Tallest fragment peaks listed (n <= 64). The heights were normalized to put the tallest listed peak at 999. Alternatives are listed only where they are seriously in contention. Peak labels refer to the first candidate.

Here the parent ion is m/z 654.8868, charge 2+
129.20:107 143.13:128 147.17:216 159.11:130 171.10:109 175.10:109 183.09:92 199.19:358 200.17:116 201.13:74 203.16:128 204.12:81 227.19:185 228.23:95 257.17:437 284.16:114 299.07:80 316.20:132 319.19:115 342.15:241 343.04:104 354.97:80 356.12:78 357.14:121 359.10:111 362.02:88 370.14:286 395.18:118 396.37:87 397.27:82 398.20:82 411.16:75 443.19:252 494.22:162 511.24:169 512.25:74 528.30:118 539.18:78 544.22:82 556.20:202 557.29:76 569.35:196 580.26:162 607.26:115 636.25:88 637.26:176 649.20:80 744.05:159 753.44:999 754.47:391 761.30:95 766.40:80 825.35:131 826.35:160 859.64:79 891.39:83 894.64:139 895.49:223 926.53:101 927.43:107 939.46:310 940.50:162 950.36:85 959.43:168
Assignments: y1 (147.17) | y3 (359.10) | y5 (569.35) | y7 (753.44) | y8 (939.46) | b2 (143.13) | b3 (257.17) | b4 (370.14) | b5 (556.20) | b9 (950.36) | b5-NH3 (539.18) | b6-NH3 (636.25) | a5 (528.30) | a4 or y3-NH3 (342.15) | W immonium (159.11) | b5 iso1 (557.29) | y7 iso1 (754.47) | y8 iso1 (940.50)
Proposed sequence: AANLWPSPLVIK (0.99)
Modifications: none; Molecular formula: C63H101N15O15; Calculated mass: 1307.7602 Da; Precursor error: -0.8 ppm; Matched intensity: 43%; From protein: Estrogen receptor (Esr1, P19785); Neutral mass: 1307.759 Da; Stretches of unproven order: P6-S7, P8-L9, V10-I11

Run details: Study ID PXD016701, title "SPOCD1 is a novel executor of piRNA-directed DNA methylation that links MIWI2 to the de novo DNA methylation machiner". The sample analysed here came from Mus musculus. The study asks how the piRNA-guided protein MIWI2 directs de novo DNA methylation of young transposable elements in male foetal germ cells. Anti-HA affinity purifications from foetal testes of mice carrying HA-tagged SPOCD1 were compared with the same purification from wild-type testes to find SPOCD1-associated proteins, with lysates treated with benzonase. Recorded for this sample: material: foetal testis; time: embryonic day 16.5; genotype: wild type; treatment: benzonase; extract: anti-HA immunoprecipitation. Proteins were subjected to digestion with trypsin. Spectra from Orbitrap Fusion Lumos, fragmentation method HCD. Expect fragment mass errors of up to 0.5 m/z.